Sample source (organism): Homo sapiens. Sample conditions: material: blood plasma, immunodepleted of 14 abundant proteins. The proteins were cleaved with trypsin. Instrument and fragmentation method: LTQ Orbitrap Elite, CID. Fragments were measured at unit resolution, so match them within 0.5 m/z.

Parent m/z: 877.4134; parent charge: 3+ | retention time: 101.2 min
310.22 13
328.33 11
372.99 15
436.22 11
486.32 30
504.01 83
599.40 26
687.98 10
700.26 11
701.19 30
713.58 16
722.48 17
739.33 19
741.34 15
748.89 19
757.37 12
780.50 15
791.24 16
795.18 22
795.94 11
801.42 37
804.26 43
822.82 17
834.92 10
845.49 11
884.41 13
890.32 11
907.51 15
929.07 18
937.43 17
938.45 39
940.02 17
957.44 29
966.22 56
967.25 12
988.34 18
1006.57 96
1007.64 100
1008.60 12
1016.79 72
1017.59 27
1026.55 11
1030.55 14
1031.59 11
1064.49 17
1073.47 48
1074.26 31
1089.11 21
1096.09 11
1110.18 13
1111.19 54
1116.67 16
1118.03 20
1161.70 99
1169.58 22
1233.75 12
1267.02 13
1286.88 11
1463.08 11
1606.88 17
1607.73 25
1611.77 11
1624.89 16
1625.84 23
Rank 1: [Formyl]-NTEILTGSWSDQTYPEGTQAIYK
Match confidence: 40%
Next best: something unlisted, probability 60%
Neutral mass: 2629.218 Da
Peak assignments:
310.22 y2
486.32 b4
504.01 y9++
599.40 b5
700.26 y12++ or b6
722.48 b13-H2O++
739.33 b7-H2O
757.37 b7 or y13++
780.50 y7
804.26 b14-H2O++
937.43 y16++
966.22 y17++
1006.57 y9
1007.64 y18-H2O++
1016.79 y18++
1030.55 b9
1031.59 b9 isotope
1073.47 y19++
1169.58 y10
1233.75 b22-H2O++
1624.89 b14